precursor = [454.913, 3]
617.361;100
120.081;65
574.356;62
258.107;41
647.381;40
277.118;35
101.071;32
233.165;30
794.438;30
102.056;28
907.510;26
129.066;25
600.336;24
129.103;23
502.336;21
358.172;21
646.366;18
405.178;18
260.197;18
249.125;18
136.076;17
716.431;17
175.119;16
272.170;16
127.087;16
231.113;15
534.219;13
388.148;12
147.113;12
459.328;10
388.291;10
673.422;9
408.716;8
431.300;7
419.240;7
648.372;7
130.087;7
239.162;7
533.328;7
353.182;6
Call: GAEFELVDAK(carb)LK, probability 0.90
Formula: C61H99N15O20
Monoisotopic mass: 1361.7191 Da
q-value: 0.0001
Order not fixed by the main ion series: G1-A2
What each peak is:
147.113 y1
260.197 y2
431.300 y3
502.336 y4
617.361 y5
716.431 y6
129.066 b2
258.107 b3
405.178 b4
534.219 b5
129.103 y1-H2O
130.087 y1-NH3
600.336 y5-NH3
101.071 a2
249.125 int. EF-CO
277.118 int. EF
358.172 int. DAK(carb)
102.056 imm E
120.081 imm F

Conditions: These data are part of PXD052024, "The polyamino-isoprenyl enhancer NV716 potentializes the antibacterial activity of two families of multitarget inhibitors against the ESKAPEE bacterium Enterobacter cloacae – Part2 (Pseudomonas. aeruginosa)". The sample derives from Pseudomonas aeruginosa BWHPSA046. Protease used: trypsin. Measurements were performed with Q Exactive Plus as the instrument. Fragment peaks have been charge-reduced to 1+ wherever their charge could be determined.